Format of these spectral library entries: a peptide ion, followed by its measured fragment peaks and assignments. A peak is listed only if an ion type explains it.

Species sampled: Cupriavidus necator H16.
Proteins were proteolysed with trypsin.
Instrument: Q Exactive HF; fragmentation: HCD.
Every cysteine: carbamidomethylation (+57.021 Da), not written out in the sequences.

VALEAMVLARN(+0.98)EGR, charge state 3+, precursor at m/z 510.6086
    x=143.118 y=473 [a2]
    x=171.113 y=506 [b2]
    x=175.119 y=83 [y1]
    x=232.140 y=246 [y2]
    x=361.183 y=389 [y3]
    x=458.253 y=86 [y8++]
    x=476.209 y=103 [y4]
    x=523.775 y=166 [y9++]
    x=559.293 y=772 [y10++]
    x=614.808 y=122 [y11-H2O++]
    x=623.814 y=884 [y11++]
    x=680.357 y=999 [y12++]
    x=715.875 y=725 [y13++]
    x=799.406 y=71 [y7-NH3]
Confidence: 98%

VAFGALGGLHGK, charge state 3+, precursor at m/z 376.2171
    x=84.081 y=31 [immonium K-NH3]
    x=86.097 y=537 [immonium L/I]
    x=101.071 y=51 [int(GA-CO)]
    x=110.072 y=115 [immonium H]
    x=120.081 y=999 [immonium F]
    x=129.066 y=44 [int(GA)]
    x=129.102 y=44 [y1-H2O]
    x=130.087 y=17 [y1-NH3]
    x=143.118 y=640 [a2]
    x=147.113 y=29 [y1]
    x=157.134 y=88 [int(AL-CO)]
    x=171.113 y=335 [b2]
    x=177.102 y=78 [int(FG-CO)]
    x=185.129 y=35 [int(AL)]
    x=191.118 y=353 [int(AF-CO)]
    x=195.088 y=35 [int(HG)]
    x=204.135 y=111 [y2]
    x=205.097 y=387 [int(FG)]
    x=219.113 y=112 [int(AF)]
    x=228.135 y=17 [int(LGG)]
    x=242.150 y=26 [int(GAL)]
    x=251.150 y=19 [int(LH)]
    x=256.153 y=17 [y5++]
    x=276.134 y=453 [int(AFG)]
    x=284.664 y=60 [y6++]
    x=299.172 y=26 [int(GALG)]
    x=308.171 y=21 [int(GLH)]
    x=323.183 y=32 [y3-H2O]
    x=341.194 y=164 [y3]
    x=341.209 y=49 [y7++]
    x=347.171 y=70 [int(AFGA)]
    x=365.193 y=109 [int(GGLH)]
    x=405.235 y=102 [y9++]
    x=446.239 y=20 [b5]
    x=454.276 y=25 [y4]
    x=478.769 y=69 [y10++]
    x=511.299 y=103 [y5]
    x=514.288 y=19 [y11++]
    x=568.320 y=668 [y6]
    x=681.406 y=275 [y7]
    x=752.441 y=109 [y8]
    x=809.463 y=404 [y9]
Confidence: 99%

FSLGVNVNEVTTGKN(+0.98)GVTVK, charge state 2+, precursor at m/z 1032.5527
    x=147.113 y=432 [y1]
    x=186.123 y=104 [int(GK)]
    x=235.107 y=141 [b2]
    x=246.181 y=155 [y2]
    x=330.180 y=133 [b3-H2O]
    x=347.230 y=325 [y3]
    x=348.190 y=106 [b3]
    x=357.214 y=129 [int(SLGV)]
    x=370.208 y=161 [int(GVNV)]
    x=405.214 y=323 [b4]
    x=476.287 y=351 [a5]
    x=486.272 y=116 [b5-H2O]
    x=503.318 y=774 [y5]
    x=504.282 y=156 [b5]
    x=618.347 y=923 [y6]
    x=717.391 y=119 [b7]
    x=780.915 y=139 [y15++]
    x=803.463 y=434 [y8]
    x=858.960 y=250 [y17++]
    x=859.461 y=332 [y17++ iso1]
    x=904.512 y=382 [y9]
    x=915.500 y=369 [y18++]
    x=1005.553 y=999 [y10]
    x=1041.535 y=299 [b10-H2O]
    x=1059.554 y=103 [b10]
    x=1104.631 y=532 [y11]
    x=1233.662 y=279 [y12]
    x=1330.693 y=127 [y13-NH3]
    x=1347.715 y=918 [y13]
    x=1446.776 y=426 [b14]
    x=1560.822 y=880 [y15]
Confidence: 99%